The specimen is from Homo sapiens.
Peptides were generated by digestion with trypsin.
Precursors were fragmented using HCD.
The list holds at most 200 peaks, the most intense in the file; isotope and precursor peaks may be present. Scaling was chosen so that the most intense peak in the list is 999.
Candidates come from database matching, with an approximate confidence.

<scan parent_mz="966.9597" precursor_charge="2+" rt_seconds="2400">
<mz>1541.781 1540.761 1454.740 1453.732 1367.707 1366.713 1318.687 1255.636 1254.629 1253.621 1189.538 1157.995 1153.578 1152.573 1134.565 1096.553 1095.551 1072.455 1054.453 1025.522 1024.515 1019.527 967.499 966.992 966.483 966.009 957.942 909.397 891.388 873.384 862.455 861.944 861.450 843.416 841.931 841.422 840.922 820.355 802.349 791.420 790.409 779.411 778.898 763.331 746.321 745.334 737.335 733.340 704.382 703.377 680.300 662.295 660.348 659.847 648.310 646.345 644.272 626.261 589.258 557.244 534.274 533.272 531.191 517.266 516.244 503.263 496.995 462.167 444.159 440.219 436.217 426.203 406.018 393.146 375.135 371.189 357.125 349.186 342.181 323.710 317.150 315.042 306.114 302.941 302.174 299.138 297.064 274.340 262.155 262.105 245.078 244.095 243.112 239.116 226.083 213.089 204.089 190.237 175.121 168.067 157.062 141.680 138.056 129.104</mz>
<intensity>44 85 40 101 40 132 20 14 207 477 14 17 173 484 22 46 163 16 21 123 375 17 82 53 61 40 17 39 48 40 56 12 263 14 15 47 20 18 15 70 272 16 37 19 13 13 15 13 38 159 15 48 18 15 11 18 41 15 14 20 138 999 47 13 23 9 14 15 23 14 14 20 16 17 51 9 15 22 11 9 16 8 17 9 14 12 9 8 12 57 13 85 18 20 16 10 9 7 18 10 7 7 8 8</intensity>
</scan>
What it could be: {"SSSMSSLTGAYASGIPSSSR": "secure"}
Chemical formula: C78H129N23O32S; Calculated monoisotopic mass: 1931.8895 Da; Mass error: +8.0 ppm; Explained intensity: 80%; Cleavages seen: 16 of 19; Protein: Nuclear envelope pore membrane protein POM 121 (POM121, Q96HA1); Location: 391-410; Taxon: Homo sapiens; Measured neutral mass: 1931.905 Da; Stretches of unproven order: G14-I15
Annotated peaks:
175.12 → y1
262.16 → y2
349.19 → y3
436.22 → y4
533.27 → y5
703.38 → y7
790.41 → y8
861.45 → y9
1024.52 → y10
1095.55 → y11
1152.57 → y12
1253.62 → y13
1366.71 → y14
1453.73 → y15
1540.76 → y16
262.11 → b3
393.15 → b4
680.30 → b7
909.40 → b10
1072.46 → b11
516.24 → y5-NH3
1134.57 → y12-H2O
157.06 → b2-H2O
244.10 → b3-H2O
375.14 → b4-H2O
462.17 → b5-H2O
662.30 → b7-H2O
763.33 → b8-H2O
820.36 → b9-H2O
891.39 → b10-H2O
1054.45 → b11-H2O
957.94 → precursor-H2O^2+
302.17 → internal SLT
306.11 → internal SSM
534.27 → y5 isotope
704.38 → y7 isotope
862.46 → y9 isotope
1025.52 → y10 isotope
1096.55 → y11 isotope
1153.58 → y12 isotope
1254.63 → y13 isotope
1255.64 → y13 2nd isotope
1367.71 → y14 isotope
1454.74 → y15 isotope